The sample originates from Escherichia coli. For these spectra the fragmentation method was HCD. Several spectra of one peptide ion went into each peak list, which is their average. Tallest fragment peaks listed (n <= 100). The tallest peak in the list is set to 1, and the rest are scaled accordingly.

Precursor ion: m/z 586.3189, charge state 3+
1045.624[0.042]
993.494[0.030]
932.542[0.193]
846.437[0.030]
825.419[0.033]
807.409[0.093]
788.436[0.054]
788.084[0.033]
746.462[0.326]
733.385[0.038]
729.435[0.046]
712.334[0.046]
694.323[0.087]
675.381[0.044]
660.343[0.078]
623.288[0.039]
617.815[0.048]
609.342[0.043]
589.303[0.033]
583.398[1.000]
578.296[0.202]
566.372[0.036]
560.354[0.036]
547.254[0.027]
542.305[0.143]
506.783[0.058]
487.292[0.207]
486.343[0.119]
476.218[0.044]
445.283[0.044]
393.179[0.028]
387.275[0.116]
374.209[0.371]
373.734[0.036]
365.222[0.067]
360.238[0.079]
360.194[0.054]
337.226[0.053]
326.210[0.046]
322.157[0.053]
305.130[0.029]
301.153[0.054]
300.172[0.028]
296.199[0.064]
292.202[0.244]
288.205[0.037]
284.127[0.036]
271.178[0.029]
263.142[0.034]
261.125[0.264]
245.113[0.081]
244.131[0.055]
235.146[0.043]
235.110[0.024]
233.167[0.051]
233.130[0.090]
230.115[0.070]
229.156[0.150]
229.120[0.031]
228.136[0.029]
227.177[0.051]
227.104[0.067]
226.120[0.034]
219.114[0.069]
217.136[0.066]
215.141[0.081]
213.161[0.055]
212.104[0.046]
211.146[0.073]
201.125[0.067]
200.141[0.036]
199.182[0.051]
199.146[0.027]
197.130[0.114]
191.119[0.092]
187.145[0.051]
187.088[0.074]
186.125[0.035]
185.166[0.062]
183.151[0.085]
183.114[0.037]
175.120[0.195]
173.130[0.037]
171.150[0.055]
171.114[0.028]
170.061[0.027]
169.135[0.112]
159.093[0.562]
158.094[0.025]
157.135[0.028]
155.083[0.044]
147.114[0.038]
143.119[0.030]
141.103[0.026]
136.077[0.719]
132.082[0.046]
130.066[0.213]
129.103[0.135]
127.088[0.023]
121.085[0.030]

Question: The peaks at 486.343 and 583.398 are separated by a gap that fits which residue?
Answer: With a residue mass of 97.053, proline (P) matches the gap of 97.055.

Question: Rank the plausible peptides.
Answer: {"FATGTYALWYPVVLR": "near certain, 99%"}

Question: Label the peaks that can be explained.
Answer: immonium Y at 136.08; y1-NH3 at 158.09; immonium W at 159.09; int. PV-CO at 169.14; int. VV-CO at 171.15; y1 at 175.12; int. VL-CO at 185.17; a2 at 191.12; int. PV at 197.13; int. VV at 199.15; int. ATG-H2O at 212.10; int. VL at 213.16; b2 at 219.11; int. ATG at 230.12; int. YP-CO at 233.13; int. YA at 235.11; int. YP at 261.13; y2-NH3 at 271.18; y2 at 288.21; y5++ at 292.20; int. PVV at 296.20; int. LW at 300.17; int. YPV at 360.19; y6-NH3++ at 365.22; y6++ at 373.73; y3 at 387.28; int. GTYA at 393.18; y4 at 486.34; y5-NH3 at 566.37; y5 at 583.40; b6-H2O at 623.29; b7-H2O at 694.32; b7 at 712.33; y6-NH3 at 729.44; y6 at 746.46; b8-H2O at 807.41; b8 at 825.42; y7 at 932.54; b9-H2O at 993.49; y8 at 1045.62

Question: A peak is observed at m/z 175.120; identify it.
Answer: The peak at m/z 175.120 is y1: the last residue (R), charge 1+.

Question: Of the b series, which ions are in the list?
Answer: b2, b7 and b8.

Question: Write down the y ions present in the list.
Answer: y1, y2, y3, y4, y5, y6, y7 and y8.

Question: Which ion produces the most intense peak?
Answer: The peak at m/z 583.398 is the ion y5, which here means the last 5 residues (PVVLR), charge 1+.